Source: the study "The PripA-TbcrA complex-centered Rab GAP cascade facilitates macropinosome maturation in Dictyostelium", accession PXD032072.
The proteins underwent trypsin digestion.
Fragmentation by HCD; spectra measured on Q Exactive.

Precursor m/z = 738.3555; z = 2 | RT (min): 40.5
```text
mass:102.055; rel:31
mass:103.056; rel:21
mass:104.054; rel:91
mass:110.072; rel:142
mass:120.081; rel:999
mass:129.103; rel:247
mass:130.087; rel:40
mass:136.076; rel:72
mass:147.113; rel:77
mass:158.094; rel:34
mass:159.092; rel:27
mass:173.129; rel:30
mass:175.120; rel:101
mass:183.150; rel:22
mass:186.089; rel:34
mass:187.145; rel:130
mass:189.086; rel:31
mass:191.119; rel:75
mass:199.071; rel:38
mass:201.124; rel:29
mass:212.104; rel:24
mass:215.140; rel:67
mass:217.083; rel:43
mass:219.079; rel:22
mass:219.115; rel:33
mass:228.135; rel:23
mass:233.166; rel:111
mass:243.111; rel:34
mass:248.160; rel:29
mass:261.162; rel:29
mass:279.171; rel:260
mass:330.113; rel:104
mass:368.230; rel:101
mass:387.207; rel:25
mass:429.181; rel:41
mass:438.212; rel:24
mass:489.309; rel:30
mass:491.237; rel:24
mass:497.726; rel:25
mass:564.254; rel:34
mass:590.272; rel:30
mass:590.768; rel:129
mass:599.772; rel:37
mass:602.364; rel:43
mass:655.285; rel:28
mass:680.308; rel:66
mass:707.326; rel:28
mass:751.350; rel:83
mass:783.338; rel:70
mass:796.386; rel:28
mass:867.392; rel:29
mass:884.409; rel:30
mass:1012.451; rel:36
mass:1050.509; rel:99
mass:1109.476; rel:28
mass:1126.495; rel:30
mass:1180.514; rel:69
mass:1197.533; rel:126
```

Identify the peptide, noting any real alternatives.
ESMVAHQTQNAFL
Assignment confidence: 99%

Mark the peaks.
279.171 -> y2 | 217.083 -> b2 | 655.285 -> b6 | 783.338 -> b7 | 1012.451 -> b9 | 1126.495 -> b10 | 1197.533 -> b11 | 261.162 -> y2-H2O | 199.071 -> b2-H2O | 330.113 -> b3-H2O | 429.181 -> b4-H2O | 497.726 -> b9-H2O++ | 1109.476 -> b10-NH3 | 1180.514 -> b11-NH3 | 590.272 -> b11-H2O++ | 102.055 -> a1 | 189.086 -> a2 | 158.094 -> int. NA-CO | 186.089 -> int. NA | 191.119 -> int. AF-CO | 219.079 -> int. SM | 219.115 -> int. AF | 243.111 -> int. QN | 438.212 -> int. AHQT | 104.054 -> imm(M) | 110.072 -> imm(H) | 120.081 -> imm(F)

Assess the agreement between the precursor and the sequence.
Using the theoretical m/z of 738.3510, one obtains an error of +6.1 ppm.

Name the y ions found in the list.
y2.

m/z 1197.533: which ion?
That peak, m/z 1197.533, is b11: the first 11 residues (ESMVAHQTQNA), charge 1+.

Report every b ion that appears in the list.
b2, b6, b7, b9, b10 and b11.